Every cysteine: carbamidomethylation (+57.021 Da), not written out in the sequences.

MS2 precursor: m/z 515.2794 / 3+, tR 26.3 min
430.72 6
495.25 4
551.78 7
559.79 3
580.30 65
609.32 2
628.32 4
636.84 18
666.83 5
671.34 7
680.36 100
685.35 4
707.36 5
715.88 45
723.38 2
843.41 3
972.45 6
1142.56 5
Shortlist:
1. LAAALIERYFPGAK + an aluminium ion in place of three protons (+23.958 Da) (site open): 40%
2. LAKERPTDPDVFR: 15%
Measured neutral mass: 1542.816 Da
Fragment annotation, taking the likeliest candidate:
y(12)++	680.36
y(13)++	715.88
y(12)-H2O++	671.34
y(13)-NH3++	707.36
y(10)++	609.32

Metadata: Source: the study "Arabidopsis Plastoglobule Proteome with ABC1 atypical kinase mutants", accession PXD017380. The sample under study is from Arabidopsis thaliana. Experimental condition: strain: Col-0; time: 2.5 weeks growth; medium: soil, 16 hour photoperiod. Protease: trypsin. Instrument for these spectra: Q Exactive.